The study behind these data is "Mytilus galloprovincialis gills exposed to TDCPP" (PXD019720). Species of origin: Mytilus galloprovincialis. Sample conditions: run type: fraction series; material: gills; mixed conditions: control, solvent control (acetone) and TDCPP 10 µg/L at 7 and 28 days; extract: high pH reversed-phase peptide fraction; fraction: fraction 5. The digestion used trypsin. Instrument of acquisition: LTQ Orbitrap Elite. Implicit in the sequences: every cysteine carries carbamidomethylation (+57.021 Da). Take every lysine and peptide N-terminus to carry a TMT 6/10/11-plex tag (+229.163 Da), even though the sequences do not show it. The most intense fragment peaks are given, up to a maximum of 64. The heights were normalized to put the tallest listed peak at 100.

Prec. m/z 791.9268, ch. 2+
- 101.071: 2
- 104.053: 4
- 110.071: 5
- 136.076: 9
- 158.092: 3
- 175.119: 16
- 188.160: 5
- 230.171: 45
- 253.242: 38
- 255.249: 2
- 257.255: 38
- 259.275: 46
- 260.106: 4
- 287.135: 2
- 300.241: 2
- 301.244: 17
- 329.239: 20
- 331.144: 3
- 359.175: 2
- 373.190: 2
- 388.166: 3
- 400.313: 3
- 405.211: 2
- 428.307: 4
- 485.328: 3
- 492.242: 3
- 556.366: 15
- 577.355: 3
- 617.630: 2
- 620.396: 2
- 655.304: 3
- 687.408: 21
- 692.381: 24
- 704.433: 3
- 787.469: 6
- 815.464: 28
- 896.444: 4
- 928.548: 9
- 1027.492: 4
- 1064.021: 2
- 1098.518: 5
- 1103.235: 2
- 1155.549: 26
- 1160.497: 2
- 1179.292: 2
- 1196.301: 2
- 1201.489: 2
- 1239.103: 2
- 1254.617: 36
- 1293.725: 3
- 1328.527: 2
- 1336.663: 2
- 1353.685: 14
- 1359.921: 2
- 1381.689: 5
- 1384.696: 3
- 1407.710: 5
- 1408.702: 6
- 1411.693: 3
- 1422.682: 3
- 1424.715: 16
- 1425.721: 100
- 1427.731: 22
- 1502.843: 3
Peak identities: immonium Q 101.071; immonium M 104.053; immonium Y 136.076; y1-NH3 158.092; y1 175.119; whole tag 230.171; int. GAM 260.106; y2-NH3 287.135; a1 301.244; b1 329.239; int. AMQ 331.144; int. VGAM 359.175; int. MQL 373.190; int. GAMQ 388.166; a2 400.313; y3 405.211; b2 428.307; b3 485.328; y4 492.242; b4 556.366; y5 655.304; b5 687.408; a6 787.469; b6 815.464; y7 896.444; b7 928.548; y8 1027.492; y9 1098.518; y10 1155.549; y11 1254.617
Top candidate: VVGAMQLYSTER (near certain, 99%)
PTMs: only the fixed ones
Formula: C66[13C]4H116N17[15N]O21S
Precursor mass error: +0.2 ppm
Cleavages seen: 10 of 11
Source protein: Clathrin heavy chain (MGAL_10B026917, A0A8B6GYC9)
Location: 183-194